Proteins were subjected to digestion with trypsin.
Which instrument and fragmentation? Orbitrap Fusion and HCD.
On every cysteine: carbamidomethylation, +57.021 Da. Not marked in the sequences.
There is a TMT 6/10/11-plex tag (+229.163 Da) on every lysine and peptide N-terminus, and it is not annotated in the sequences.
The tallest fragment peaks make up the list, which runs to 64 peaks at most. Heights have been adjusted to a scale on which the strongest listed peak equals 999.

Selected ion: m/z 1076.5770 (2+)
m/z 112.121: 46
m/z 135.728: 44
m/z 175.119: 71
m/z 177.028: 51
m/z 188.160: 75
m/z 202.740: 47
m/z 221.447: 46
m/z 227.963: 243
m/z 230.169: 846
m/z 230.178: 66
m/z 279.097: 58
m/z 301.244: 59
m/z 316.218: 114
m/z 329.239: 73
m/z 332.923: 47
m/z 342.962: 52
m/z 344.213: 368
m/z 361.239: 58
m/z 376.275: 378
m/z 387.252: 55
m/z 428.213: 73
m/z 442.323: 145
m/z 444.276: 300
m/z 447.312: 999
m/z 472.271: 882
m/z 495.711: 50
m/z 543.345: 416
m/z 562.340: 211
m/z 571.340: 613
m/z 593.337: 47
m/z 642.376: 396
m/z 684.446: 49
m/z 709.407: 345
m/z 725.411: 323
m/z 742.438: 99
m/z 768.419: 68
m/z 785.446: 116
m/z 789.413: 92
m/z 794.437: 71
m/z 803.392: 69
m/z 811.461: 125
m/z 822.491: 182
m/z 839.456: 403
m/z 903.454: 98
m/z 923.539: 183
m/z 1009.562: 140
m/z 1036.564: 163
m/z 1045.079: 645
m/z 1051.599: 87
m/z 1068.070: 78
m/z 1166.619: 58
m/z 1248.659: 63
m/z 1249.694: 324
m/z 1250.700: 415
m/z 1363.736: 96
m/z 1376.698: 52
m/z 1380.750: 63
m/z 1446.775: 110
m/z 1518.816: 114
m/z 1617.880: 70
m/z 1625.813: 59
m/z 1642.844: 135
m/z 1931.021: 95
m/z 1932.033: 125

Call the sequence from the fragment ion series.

With a charge of 2+, the precursor at m/z 1076.5770 amounts to 2151.139 Da as a neutral molecule.

Reading from the C-terminal end, the y series starts at water plus a proton (19.018):
y1 376.275: +357.257 = K(+229.16)
y2 447.312: +71.037 = A
y3 562.340: +115.028 = D
y4 709.407: +147.067 = F
y5 822.491: +113.084 = L/I
y6 923.539: +101.048 = T
y7 1051.599: +128.060 = Q
y9 1249.694: +198.095 = a gap, perhaps P + T
y10 1363.736: +114.042 = N
Gap between the last y ion and the whole peptide (MH+): 788.41 = a gap, left open

b series, N-terminal end first, starting from the mass of a proton (1.007):
b1 344.213: +343.206 = N with the terminal +229.16
b2 472.271: +128.058 = Q
b3 571.340: +99.069 = V
b4 642.376: +71.036 = A
b5 789.413: +147.037 = M(+15.99)
b6 903.454: +114.041 = N

Combined: NQVAM(ox)N<gap 198.095>QTLFDAK. These steps give only the mass of each gap. I and L are not distinguished.

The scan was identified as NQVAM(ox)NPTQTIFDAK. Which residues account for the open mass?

PT weighs 198.100, for the gap of 198.095.
Its calculated mass is 2151.140 Da, and the precursor gives 2151.139.

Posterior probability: 99%
Peak identities: {"y2": 447.312, "b2": 472.271, "tag ion": 230.169, "b3": 571.340, "a3": 543.345, "y9 13C": 1250.700, "b6-CH4SO": 839.456, "b4": 642.376, "y1": 376.275, "b1": 344.213, "y4": 709.407, "y9": 1249.694, "b5-CH4SO": 725.411, "a2": 444.276, "y3": 562.340, "y6": 923.539, "y5": 822.491, "a1": 316.218, "y11-CH4SO": 1446.775, "b6": 903.454, "y10": 1363.736, "b5": 789.413, "y7": 1051.599, "p-NH3^2": 1068.070, "internal PTQT": 428.213}